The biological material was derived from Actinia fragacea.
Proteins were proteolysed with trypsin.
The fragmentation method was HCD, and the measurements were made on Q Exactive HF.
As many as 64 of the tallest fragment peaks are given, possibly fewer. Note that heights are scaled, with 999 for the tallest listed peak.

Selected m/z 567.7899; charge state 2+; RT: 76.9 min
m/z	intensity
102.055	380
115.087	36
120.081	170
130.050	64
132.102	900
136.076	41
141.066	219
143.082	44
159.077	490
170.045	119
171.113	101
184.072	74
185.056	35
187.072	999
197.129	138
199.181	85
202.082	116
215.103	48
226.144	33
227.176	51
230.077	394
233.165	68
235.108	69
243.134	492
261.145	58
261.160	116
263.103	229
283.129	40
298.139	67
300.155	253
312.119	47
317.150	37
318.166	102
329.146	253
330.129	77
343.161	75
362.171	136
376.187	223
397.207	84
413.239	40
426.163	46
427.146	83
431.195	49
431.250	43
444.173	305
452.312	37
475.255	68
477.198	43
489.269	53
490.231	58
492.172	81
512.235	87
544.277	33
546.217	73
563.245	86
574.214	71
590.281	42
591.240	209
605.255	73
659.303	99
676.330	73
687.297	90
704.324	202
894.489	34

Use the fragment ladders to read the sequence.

Converting the precursor at m/z 567.7899 (2+) to neutral mass gives 1133.565 Da.

y-ion ladder, read starting at the C-terminus, from H2O plus a proton (19.018):
y1 132.102: +113.084 = L/I
y2 261.145: +129.043 = E
y3 318.166: +57.021 = G
y4 431.250: +113.084 = L/I
Interval from the last y ion to the full peptide (MH+): 703.32 = residues not identified by this step

b-ion ladder, read starting at the N-terminus, from a single proton (1.007):
b2 230.077: +229.070 = a gap that fits D + N (order open)
b3 329.146: +99.069 = V
b4 444.173: +115.027 = D
b5 591.240: +147.067 = F
b6 704.324: +113.084 = L/I

Combined: (229.070 Da)VDFLLGEL. These steps give only the mass of each gap. Any L could be I.

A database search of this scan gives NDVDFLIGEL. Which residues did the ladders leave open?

ND accounts for the 229.070 gap (calc. 229.070).
The peptide's calculated mass is 1133.560 Da.

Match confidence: 0.99
Interpreted peaks:
132.102 → y1
261.145 → y2
318.166 → y3
431.250 → y4
230.077 → b2
329.146 → b3
444.173 → b4
591.240 → b5
704.324 → b6
243.134 → y2-H2O
300.155 → y3-H2O
413.239 → y4-H2O
312.119 → b3-NH3
426.163 → b4-H2O
427.146 → b4-NH3
574.214 → b5-NH3
687.297 → b6-NH3
202.082 → a2
563.245 → a5
676.330 → a6
159.077 → int(GE-CO)
171.113 → int(IG)
187.072 → int(GE)
199.181 → int(LI-CO)
215.103 → int(DV)
227.176 → int(LI)
233.165 → int(FL-CO)
235.108 → int(DF-CO)
261.160 → int(FL)
263.103 → int(DF)
330.129 → int(DVD)
362.171 → int(VDF)
376.187 → int(DFL)
475.255 → int(VDFL)
477.198 → int(DVDF)
489.269 → int(DFLI)
102.055 → Imm-E
120.081 → Imm-F